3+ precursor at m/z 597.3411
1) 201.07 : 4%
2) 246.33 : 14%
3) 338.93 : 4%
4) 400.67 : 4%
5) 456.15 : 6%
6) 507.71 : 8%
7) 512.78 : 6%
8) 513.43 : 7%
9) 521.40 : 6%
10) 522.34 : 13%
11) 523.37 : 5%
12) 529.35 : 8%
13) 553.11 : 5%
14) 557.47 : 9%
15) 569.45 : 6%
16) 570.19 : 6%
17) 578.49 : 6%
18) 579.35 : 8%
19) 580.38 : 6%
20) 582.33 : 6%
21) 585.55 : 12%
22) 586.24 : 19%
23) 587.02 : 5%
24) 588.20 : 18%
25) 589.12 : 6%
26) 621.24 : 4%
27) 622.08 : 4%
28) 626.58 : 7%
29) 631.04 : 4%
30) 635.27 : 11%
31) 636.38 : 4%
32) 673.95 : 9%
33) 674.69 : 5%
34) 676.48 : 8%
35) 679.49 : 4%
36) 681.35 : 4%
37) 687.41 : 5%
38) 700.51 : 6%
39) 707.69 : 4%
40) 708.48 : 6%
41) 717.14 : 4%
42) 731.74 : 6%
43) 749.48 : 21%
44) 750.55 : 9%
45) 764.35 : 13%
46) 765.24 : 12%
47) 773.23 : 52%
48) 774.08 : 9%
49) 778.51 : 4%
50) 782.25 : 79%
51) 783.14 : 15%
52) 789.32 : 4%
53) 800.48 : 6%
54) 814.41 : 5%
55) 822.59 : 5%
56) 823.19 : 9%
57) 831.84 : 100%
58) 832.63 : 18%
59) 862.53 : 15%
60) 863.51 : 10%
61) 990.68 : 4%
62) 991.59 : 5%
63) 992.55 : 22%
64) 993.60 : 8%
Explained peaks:
y2 +VK: 246.33
y4 +FE: 522.34
y6 +NI: 749.48
y7 +I: 862.53
y8 +Q: 990.68
y11(2+) +KDI: 673.95
y13(2+) +TD: 782.25
y14(2+) +V: 831.84
b6: 687.41
b7 +I: 800.48
b9(2+) +QI: 521.40
b10(2+) +N: 578.49
b12(2+) +IF: 708.48
b13(2+) +E: 773.23
y5 or b11(2+): 635.27
y4 13C: 523.37
y6 13C: 750.55
y7 13C: 863.51
Candidates, best first:
- KVTDKDIQINIFEVK: 0.99
Elemental formula: C81H136N20O25 | Calculated mass: 1788.9985 Da | Cleavages seen: 11 of 14 | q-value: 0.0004 | Protein's organism: Bacteroides thetaiotaomicron | Order taken from the database: T3-D4, K5-D6, V14-K15

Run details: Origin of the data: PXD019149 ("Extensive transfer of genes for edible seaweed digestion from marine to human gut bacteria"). The biological source of the sample is Bacteroides thetaiotaomicron. Sample details: strain: 3731. The digest was prepared with trypsin. Acquisition: CID on LTQ Orbitrap Classic. Fragments were measured at unit resolution, so match them within 0.5 m/z.